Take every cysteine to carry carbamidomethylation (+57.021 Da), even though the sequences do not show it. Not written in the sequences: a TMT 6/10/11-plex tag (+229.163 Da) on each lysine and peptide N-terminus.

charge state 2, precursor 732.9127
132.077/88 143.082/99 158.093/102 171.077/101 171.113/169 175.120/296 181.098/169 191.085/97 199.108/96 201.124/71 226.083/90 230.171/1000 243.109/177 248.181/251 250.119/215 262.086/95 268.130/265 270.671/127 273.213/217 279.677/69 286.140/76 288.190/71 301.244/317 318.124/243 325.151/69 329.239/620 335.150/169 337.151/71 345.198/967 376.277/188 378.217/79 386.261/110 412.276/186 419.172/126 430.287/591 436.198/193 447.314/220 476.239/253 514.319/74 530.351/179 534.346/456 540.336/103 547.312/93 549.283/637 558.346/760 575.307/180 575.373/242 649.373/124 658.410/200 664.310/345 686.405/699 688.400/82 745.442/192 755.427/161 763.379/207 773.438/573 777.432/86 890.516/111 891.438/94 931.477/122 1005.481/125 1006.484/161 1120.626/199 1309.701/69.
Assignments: y1 +K 376.277; y3 +GT 534.346; y4 +N(deam) 649.373; y5 +Q 777.432; y6 +L 890.516; y8 +MV 1120.626; b1 +N(deam) 345.198; b2 +M 476.239; b3 +V 575.307; b6 +LQN(deam) 931.477; a3 547.312; cleaved tag 230.171
Proposed peptide: N(deam)MVLQN(deam)GTK 99%
PTMs: deamidation on N1 and deamidation on N6; Chemical formula: C57[13C]8H111N13[15N]2O20S; Monoisotopic mass: 1463.8060 Da; Share of listed intensity explained: 26%; Bonds covered: 7 of 8

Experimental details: Sample: Mus musculus. The sample: strain: C57BL/6J; material: pancreatic islets.